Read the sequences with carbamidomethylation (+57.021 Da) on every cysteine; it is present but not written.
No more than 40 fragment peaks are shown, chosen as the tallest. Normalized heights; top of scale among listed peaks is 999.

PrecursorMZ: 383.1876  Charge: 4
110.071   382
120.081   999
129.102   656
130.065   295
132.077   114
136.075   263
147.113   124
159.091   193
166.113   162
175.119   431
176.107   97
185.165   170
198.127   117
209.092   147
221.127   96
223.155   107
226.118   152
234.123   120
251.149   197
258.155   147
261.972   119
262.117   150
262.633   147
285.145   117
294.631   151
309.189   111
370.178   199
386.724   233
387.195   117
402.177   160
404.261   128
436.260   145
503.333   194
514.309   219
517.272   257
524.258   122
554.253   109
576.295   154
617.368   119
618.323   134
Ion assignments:
m/z 175.119: y1
m/z 294.631: y4 2+
m/z 402.177: y6 2+
m/z 258.155: y2-CH4SO
m/z 524.258: y4-CH4SO
m/z 262.633: y4-CH4SO 2+
m/z 370.178: y6-CH4SO 2+
m/z 110.071: imm. H
m/z 159.091: imm. W
Rank 1: ANKNWLTNHEM[+15.9949]R [0.90]
PTMs: oxidation on M11
Elemental formula: C64H100N22O20S
Calculated mass: 1528.7205 Da
Cleavages seen: 3 of 11
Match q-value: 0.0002
Order not shown by the fragments: A1-L6, T7-N8, H9-M11

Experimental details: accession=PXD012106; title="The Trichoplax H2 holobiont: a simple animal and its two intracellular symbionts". Organism: Trichoplax sp. H2. Sample details: material: whole animals. Proteolysis: trypsin. The peptide ions were fragmented by HCD; the mass spectrometer was Q Exactive.